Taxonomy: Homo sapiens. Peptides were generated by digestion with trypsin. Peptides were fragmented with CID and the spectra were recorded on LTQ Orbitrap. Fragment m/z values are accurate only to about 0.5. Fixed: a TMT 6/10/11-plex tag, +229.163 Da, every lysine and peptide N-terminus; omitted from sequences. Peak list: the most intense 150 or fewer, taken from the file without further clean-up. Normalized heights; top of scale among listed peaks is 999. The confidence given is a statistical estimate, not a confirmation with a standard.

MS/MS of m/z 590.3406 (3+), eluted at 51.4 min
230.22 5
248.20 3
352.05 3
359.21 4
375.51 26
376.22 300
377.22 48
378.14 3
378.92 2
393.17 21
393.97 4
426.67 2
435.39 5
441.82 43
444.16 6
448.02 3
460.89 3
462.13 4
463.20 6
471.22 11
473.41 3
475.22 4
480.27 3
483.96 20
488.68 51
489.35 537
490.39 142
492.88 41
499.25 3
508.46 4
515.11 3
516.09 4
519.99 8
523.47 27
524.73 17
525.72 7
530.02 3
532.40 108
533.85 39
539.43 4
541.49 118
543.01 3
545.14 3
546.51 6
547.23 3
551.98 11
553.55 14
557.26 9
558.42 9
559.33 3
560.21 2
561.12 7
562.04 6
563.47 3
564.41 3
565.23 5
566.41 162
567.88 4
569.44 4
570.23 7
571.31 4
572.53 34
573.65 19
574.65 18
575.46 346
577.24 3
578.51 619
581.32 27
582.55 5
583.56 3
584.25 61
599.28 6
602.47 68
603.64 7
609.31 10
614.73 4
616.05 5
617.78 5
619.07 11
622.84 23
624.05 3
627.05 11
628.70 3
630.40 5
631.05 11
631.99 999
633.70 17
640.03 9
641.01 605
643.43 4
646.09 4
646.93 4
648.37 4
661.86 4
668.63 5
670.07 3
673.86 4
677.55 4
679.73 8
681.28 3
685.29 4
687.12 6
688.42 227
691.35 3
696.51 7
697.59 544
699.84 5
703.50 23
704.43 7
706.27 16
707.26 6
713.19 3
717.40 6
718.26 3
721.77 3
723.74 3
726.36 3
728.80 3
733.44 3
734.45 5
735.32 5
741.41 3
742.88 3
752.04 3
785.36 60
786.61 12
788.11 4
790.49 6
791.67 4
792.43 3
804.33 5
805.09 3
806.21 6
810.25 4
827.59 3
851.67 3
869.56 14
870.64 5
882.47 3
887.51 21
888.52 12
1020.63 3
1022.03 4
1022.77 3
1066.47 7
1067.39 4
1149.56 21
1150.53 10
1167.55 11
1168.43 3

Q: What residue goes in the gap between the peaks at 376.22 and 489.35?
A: It works out to 113.13, which fits leucine or isoleucine (L/I) (residue mass 113.08).

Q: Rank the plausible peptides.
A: LDDDPPPSTLLK, probability 0.99

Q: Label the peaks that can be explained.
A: 376.22: y1 | 377.22: y1 isotope | 393.17: b5^2+ | 441.82: b6^2+ | 489.35: y2 | 492.88: y7^2+ | 532.40: y8-18^2+ | 533.85: b8^2+ | 541.49: y8^2+ | 575.46: b9-18^2+ | 602.47: y3 | 603.64: y3 isotope | 631.99: b10-18^2+ | 641.01: b10^2+ | 688.42: b4 or b11-18^2+ | 697.59: b11^2+ | 703.50: y4 | 704.43: y4 isotope | 785.36: b5 | 887.51: y6 | 888.52: y6 isotope | 1149.56: b9-18 | 1150.53: b9-18 isotope

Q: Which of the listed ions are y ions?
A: y1, y2, y3, y4, y6, y7 and y8.